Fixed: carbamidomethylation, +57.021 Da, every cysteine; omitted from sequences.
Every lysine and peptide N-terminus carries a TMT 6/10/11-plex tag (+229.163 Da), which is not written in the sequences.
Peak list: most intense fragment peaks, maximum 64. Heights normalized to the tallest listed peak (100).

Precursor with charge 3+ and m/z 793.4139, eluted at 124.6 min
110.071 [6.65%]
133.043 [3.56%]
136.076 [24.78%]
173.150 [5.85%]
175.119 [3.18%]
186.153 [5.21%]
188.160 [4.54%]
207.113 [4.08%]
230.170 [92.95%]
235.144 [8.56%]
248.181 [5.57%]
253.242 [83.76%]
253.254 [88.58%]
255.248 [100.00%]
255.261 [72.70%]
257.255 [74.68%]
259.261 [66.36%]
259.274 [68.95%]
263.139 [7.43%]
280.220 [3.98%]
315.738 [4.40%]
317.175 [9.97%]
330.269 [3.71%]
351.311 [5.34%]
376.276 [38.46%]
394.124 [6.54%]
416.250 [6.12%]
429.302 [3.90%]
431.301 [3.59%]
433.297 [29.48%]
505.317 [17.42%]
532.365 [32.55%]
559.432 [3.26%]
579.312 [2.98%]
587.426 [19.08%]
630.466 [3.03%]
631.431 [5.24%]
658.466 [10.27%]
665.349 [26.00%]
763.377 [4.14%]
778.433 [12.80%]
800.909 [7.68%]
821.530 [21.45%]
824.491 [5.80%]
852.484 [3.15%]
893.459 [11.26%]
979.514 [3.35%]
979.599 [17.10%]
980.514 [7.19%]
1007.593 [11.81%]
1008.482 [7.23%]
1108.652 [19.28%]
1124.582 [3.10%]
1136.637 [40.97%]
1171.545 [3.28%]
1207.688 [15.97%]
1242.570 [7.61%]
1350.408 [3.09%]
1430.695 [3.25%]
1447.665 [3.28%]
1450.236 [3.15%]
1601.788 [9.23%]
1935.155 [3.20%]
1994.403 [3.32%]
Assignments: imm C(cam) = 133.043; imm Y = 136.076; intact tag = 230.170; y1+ = 376.276; internal-YDD = 394.124; y2+ = 505.317; a1+ = 559.432; b1+ = 587.426; a2+ = 630.466; b2+ = 658.466; y3+ = 665.349; y4+ = 778.433; b9++ = 800.909; b3+ = 821.530; y5+ = 893.459; b4+ = 1007.593; y6+ = 1008.482; a5+ = 1108.652; b5+ = 1136.637; y7+ = 1171.545; b6+ = 1207.688; y8+ = 1242.570
Possible peptides:
1. KAYWEAYDDLCEK - firm
Elemental formula: C100[13C]12H167N20[15N]3O31S; Precursor mass error: -1.4 ppm; Intensity explained: 34%; Source protein: FAM20 C-terminal domain-containing protein (MGAL_10B039958, A0A8B6DT47); Protein's organism: Mytilus galloprovincialis; Measured neutral mass: 2377.220 Da

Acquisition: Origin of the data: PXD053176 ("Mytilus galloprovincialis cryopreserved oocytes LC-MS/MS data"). Sample origin: Mytilus galloprovincialis. Sample conditions: material: oocytes; multiplexed conditions: seawater control, DMSO 1.5 M, ethylene glycol 1.5 M, each cryoprotectant with flash freezing or monitored slow freezing; fraction: 5. Protein digestion was performed with trypsin. Note that the instrument was LTQ Orbitrap Elite.